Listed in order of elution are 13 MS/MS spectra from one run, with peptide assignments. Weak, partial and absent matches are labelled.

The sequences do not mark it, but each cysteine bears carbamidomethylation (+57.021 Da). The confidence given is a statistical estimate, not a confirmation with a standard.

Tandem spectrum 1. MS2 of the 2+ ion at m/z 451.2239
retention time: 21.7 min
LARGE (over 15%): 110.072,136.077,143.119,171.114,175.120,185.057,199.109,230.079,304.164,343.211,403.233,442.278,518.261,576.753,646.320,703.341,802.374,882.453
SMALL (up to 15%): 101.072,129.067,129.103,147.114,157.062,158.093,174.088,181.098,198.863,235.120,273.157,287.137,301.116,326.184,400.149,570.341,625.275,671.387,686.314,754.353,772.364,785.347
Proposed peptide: QSPTSPER - less likely
Assigned peaks: 175.120 -> y1 | 304.164 -> y2 | 101.072 -> a1 | 158.093 -> y1-NH3 | 287.137 -> y2-NH3

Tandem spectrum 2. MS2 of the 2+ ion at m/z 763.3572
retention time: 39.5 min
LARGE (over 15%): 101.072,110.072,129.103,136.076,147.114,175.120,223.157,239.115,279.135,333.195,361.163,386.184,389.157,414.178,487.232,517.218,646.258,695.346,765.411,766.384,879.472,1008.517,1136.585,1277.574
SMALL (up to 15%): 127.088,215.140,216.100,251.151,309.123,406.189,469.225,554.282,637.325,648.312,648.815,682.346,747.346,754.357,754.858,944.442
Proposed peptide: TEPFTMHYDKEK - about even
Assigned peaks: 110.072 -> H immonium | 136.076 -> Y immonium | 129.103 -> y1-H2O | 1277.574 -> y10-H2O | 147.114 -> y1 | 648.815 -> y10(2+)+i | 754.858 -> precursor-H2O(2+)+i | 648.312 -> y10(2+) | 754.357 -> precursor-H2O(2+) | 682.346 -> y5

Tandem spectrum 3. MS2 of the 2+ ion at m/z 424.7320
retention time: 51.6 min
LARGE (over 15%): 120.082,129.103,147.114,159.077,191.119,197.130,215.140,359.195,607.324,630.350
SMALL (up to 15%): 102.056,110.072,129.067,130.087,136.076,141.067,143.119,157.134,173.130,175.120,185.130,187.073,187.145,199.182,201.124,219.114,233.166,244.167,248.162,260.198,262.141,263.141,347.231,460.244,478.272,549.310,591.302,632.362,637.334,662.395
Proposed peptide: AFGLTPDK - highly likely
Modified residues: none; Molecular formula: C39H61N9O12; Precursor error: +6.4 ppm; Explained intensity: 57%; Organism: Candida albicans
Assigned peaks: 120.082 -> F immonium | 359.195 -> y3 | 191.119 -> a2 | 129.103 -> y1-H2O | 147.114 -> y1 | 630.350 -> y6 | 197.130 -> int. LT-H2O | 215.140 -> int. LT | 187.145 -> int. LT-CO | 130.087 -> y1-NH3 | 460.244 -> y4 | 262.141 -> y2 | 219.114 -> b2

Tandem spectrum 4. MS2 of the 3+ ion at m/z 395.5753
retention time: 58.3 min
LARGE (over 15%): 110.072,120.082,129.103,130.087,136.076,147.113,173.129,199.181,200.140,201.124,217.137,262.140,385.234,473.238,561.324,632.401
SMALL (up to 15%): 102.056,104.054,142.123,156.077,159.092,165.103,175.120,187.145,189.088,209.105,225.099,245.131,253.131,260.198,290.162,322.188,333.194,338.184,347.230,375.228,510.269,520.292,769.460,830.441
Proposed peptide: IIKPFLPNDK - highly likely
Modified residues: none; Molecular formula: C57H93N13O14; Precursor error: +6.4 ppm; Explained intensity: 46%; Organism: Candida albicans
Assigned peaks: 129.103 -> y1-H2O | 120.082 -> F immonium | 147.113 -> y1 | 130.087 -> y1-NH3 | 199.181 -> a2 | 473.238 -> y4 | 262.140 -> y2 | 830.441 -> y7

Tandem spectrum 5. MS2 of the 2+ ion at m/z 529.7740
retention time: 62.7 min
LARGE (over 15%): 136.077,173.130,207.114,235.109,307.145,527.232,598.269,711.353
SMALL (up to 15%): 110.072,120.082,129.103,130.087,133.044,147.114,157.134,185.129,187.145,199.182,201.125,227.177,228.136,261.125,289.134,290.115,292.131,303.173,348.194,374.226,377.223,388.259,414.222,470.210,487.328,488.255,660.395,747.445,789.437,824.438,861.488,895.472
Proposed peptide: no reliable match

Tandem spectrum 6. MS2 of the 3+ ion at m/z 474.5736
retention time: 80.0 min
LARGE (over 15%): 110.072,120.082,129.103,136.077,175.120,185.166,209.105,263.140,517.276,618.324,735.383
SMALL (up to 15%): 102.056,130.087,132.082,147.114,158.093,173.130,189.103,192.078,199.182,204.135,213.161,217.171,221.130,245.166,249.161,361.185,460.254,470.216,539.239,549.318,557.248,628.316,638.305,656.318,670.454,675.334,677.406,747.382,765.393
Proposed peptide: no reliable match

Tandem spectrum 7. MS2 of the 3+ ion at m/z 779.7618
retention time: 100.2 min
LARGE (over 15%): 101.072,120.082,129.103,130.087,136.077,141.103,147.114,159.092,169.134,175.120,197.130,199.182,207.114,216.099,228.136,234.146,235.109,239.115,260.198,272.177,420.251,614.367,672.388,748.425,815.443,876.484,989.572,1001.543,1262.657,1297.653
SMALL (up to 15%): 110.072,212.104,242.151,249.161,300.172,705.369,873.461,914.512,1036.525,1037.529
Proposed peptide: unknown

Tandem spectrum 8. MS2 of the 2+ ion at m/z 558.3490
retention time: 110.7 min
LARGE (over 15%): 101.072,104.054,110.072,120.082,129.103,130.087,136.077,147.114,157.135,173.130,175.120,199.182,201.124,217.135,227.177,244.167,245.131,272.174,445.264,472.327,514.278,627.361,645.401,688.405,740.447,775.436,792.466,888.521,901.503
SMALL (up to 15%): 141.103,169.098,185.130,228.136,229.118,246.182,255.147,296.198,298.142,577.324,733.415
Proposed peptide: LLPFLQSAVK - highly likely
Modified residues: none; Molecular formula: C54H90N12O13; Precursor error: +7.5 ppm; Explained intensity: 42%; Organism: Candida albicans
Assigned peaks: 199.182 -> a2 | 120.082 -> F immonium | 227.177 -> b2 | 775.436 -> y7-NH3 | 129.103 -> y1-H2O | 147.114 -> y1 | 445.264 -> y8(2+) | 130.087 -> y1-NH3 | 645.401 -> y6 | 792.466 -> y7 | 101.072 -> Q immonium | 246.182 -> y2

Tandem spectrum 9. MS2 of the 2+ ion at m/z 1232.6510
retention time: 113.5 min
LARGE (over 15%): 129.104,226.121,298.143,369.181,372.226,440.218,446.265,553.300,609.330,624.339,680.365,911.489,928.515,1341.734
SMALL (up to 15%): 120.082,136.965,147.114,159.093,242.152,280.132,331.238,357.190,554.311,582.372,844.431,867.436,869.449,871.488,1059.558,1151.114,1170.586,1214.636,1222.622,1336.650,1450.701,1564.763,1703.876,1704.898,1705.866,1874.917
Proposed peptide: no peptide assigned

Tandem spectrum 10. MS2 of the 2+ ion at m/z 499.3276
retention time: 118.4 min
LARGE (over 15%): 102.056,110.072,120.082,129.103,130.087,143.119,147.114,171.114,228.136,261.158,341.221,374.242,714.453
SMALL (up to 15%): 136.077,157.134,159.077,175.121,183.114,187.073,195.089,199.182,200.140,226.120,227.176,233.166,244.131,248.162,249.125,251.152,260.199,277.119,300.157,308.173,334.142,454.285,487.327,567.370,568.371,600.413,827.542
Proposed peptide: GLINLLINK - almost certain
Modified residues: none; Molecular formula: C46H84N12O12; Precursor error: +7.5 ppm; Explained intensity: 46%; Organism: Candida albicans
Assigned peaks: 143.119 -> a2 | 261.158 -> y2 | 341.221 -> int. LIN | 129.103 -> y1-H2O | 147.114 -> y1 | 171.114 -> b2 | 374.242 -> y3 | 714.453 -> y6 | 130.087 -> y1-NH3 | 487.327 -> y4 | 600.413 -> y5 | 244.131 -> y2-NH3 | 827.542 -> y7

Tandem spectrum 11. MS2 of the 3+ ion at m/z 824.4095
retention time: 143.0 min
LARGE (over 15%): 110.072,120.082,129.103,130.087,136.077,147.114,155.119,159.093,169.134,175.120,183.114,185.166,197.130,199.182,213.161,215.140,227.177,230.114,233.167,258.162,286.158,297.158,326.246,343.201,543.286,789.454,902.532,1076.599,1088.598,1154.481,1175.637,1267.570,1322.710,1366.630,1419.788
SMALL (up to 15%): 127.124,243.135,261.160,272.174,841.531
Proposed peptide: unassigned

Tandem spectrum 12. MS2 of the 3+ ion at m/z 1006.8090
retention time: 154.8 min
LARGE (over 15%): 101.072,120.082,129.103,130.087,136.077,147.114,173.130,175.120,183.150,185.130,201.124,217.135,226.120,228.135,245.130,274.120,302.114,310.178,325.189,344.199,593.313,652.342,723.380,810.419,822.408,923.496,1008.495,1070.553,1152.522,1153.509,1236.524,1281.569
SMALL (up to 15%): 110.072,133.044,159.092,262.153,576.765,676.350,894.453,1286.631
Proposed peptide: no confident match

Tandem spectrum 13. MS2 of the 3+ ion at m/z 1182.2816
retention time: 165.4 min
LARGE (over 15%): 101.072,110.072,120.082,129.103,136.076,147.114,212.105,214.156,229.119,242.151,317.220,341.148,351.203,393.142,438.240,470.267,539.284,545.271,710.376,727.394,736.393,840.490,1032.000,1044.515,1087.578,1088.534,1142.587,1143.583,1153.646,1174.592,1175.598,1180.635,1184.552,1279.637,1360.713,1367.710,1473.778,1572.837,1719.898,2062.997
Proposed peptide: unidentified

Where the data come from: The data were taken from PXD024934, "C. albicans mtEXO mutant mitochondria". Material from Candida albicans was analysed. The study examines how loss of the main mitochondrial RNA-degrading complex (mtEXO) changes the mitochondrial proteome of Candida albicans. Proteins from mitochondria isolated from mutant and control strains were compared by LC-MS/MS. Conditions of this sample: material: isolated mitochondria; extract: FASP trypsin digest. The protease used was trypsin. Mass spectrometer LTQ Orbitrap Elite, fragmentation HCD.